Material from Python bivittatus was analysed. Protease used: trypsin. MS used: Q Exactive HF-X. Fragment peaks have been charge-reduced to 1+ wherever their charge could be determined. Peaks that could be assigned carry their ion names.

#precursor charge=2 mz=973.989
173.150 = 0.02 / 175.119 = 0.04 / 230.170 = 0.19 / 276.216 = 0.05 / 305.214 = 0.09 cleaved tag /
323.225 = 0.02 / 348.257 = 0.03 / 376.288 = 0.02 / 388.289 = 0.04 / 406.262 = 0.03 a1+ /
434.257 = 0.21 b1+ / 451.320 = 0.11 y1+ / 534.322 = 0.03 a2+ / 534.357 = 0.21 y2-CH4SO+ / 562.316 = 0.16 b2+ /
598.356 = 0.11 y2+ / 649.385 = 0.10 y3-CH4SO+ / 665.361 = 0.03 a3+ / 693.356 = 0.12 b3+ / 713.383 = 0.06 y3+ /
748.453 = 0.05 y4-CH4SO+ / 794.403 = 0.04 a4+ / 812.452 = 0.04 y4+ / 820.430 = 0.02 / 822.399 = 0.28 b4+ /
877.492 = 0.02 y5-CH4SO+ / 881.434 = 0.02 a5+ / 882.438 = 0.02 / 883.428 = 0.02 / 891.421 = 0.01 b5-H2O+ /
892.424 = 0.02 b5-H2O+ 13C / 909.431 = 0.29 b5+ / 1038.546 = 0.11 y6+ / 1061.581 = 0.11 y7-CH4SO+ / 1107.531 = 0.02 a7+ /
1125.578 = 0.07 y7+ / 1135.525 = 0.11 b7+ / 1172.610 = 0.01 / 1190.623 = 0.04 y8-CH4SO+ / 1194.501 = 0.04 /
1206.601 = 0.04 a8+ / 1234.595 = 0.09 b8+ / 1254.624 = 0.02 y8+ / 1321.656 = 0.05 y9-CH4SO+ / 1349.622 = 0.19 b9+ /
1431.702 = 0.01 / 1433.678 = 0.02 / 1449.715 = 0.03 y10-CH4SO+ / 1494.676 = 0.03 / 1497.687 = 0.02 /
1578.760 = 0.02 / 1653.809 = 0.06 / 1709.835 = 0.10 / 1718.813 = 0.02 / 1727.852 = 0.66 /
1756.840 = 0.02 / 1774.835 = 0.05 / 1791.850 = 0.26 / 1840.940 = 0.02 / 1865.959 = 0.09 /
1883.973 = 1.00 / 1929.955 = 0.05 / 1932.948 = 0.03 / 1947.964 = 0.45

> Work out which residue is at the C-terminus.
Lysine, written K.

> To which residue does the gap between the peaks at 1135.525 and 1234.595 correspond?
The distance between the peaks is 99.070, which fits the residue mass of valine (V), 99.068.

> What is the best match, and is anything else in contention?
(+304.21)-EQMESPEVDM(+15.99)K(+304.21) - 99%

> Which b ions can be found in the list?
b1, b2, b3, b4, b5, b7, b8 and b9.